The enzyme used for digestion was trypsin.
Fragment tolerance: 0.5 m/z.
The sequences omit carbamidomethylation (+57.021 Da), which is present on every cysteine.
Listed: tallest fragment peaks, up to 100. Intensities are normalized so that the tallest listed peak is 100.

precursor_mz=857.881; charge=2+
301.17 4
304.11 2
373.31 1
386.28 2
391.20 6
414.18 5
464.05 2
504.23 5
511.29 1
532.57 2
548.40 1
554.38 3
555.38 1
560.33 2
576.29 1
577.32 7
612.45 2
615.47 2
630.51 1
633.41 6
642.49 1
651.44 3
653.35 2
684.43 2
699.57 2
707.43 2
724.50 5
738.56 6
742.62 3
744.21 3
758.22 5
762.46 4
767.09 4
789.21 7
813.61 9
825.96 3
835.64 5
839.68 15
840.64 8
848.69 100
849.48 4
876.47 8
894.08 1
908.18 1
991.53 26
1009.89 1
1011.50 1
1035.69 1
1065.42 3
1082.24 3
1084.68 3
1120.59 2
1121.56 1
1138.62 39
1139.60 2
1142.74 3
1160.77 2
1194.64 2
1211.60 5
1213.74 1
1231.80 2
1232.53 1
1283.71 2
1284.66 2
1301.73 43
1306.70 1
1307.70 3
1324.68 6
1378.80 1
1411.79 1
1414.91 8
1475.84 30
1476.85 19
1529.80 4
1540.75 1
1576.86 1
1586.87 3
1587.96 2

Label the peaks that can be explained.
- 391.20: y3
- 504.23: y4
- 633.41: y5
- 762.46: y6
- 876.47: y7
- 991.53: y8
- 1138.62: y9
- 1301.73: y10
- 651.44: y10++
- 1529.80: y12
- 301.17: b3
- 414.18: b4
- 577.32: b5
- 724.50: b6
- 839.68: b7
- 1211.60: b10
- 1324.68: b11
- 1540.75: b13
- 615.47: y5-H2O
- 707.43: b6-NH3
- 1065.42: b9-NH3
- 1307.70: b11-NH3
- 848.69: p-H2O++
- 840.64: b7 13C
- 1139.60: y9 13C

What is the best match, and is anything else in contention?
NADIYFDNEELSER, probability 99%

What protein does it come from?
assimilatory sulfite reductase (NADPH) (NWMN_2518, A0A0H3KFA9), residues 357 to 370.

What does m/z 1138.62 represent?
The identity of the m/z 1138.62 peak is y9: the last 9 residues (FDNEELSER), charge 1+.

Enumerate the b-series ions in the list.
b3, b4, b5, b6, b7, b10, b11 and b13.